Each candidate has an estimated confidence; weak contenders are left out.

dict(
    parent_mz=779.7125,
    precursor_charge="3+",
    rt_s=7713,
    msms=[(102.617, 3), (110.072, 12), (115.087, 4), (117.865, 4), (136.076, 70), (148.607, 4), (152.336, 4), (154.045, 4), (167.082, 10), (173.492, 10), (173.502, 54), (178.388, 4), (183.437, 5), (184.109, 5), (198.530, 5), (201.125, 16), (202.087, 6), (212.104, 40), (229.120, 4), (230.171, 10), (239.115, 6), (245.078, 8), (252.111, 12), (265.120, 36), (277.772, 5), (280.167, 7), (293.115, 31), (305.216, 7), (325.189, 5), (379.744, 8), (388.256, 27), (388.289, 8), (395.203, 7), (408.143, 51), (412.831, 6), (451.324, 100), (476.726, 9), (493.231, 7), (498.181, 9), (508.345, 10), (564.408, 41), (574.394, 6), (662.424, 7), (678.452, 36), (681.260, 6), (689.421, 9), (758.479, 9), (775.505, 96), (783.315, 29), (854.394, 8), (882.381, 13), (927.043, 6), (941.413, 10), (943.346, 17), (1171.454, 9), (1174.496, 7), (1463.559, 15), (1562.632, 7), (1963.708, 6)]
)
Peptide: YEDIC(cam)PSTHNMDVPNIK(tmtpro)
Estimated confidence: 99%
Modifications: carbamidomethylation on C5 and a TMTpro tag on K17; Molecular formula: C94[13C]7H158N24[15N]2O33S2; Theoretical neutral mass: 2336.1102 Da; Mass error: +2.4 ppm; Matched intensity: 68%; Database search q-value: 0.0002; Stretches of unproven order: Y1-E2, I4-C5, P6-D12
Peak identities:
H immonium 110.07
Y immonium 136.08
internal PN-CO 184.11
internal DI-CO 201.13
internal PN 212.10
internal DI 229.12
internal TH 239.12
internal ED 245.08
internal HN 252.11
a2 265.12
b2 293.12
whole tag 305.22
internal PNI 325.19
y4-NH3^2 379.74
y4^2 388.26
b3 408.14
y1 451.32
internal HNMD 498.18
y2 564.41
y3 678.45
b5 681.26
y4-NH3 758.48
y4 775.51
b12 1463.56
b13 1562.63

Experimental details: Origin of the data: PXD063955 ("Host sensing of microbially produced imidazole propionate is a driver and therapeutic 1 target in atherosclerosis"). Sample species: Mus musculus. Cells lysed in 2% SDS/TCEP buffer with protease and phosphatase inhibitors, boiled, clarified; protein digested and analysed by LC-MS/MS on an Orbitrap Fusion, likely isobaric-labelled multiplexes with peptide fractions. The digest was prepared with trypsin. MS/MS on Orbitrap Fusion, fragmentation by HCD.